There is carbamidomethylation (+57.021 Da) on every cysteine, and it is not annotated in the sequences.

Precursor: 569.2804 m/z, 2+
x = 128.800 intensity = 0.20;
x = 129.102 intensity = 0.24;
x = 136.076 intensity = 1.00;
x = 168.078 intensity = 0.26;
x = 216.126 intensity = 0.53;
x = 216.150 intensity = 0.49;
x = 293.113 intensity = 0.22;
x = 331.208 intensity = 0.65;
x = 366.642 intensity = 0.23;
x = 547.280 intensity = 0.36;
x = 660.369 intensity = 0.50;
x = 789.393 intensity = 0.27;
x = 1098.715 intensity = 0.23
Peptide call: QGYEITDVGR
Est. probability: 90%
Could also be: none
Elemental formula: C48H76N14O18
Calculated monoisotopic mass: 1136.5462 Da
Precursor mass error: +0.0 ppm
Matched intensity: 58%
Cleavages seen: 3 of 9
Source protein: Uncharacterized protein (KXV57_002594, A0A229YAS1)
Location: 269-278
Order not fixed by the main ion series: Q1-E4, T6-D7, V8-R10
Assigned peaks:
x = 128.800 intensity = 0.20 label = ?;
x = 129.102 intensity = 0.24 label = ?;
x = 136.076 intensity = 1.00 label = imm Y;
x = 168.078 intensity = 0.26 label = b2-H2O;
x = 216.126 intensity = 0.53 label = ?;
x = 216.150 intensity = 0.49 label = ?;
x = 293.113 intensity = 0.22 label = int(YE);
x = 331.208 intensity = 0.65 label = y3;
x = 366.642 intensity = 0.23 label = ?;
x = 547.280 intensity = 0.36 label = y5;
x = 660.369 intensity = 0.50 label = y6;
x = 789.393 intensity = 0.27 label = ?;
x = 1098.715 intensity = 0.23 label = ?

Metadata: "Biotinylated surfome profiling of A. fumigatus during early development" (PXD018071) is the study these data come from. This sample is of Aspergillus fumigatus CEA10 origin. Sample conditions: strain: CEA10; extract: SDS buffer extract. The proteins were cleaved with trypsin. The mass spectrometer was Q Exactive HF.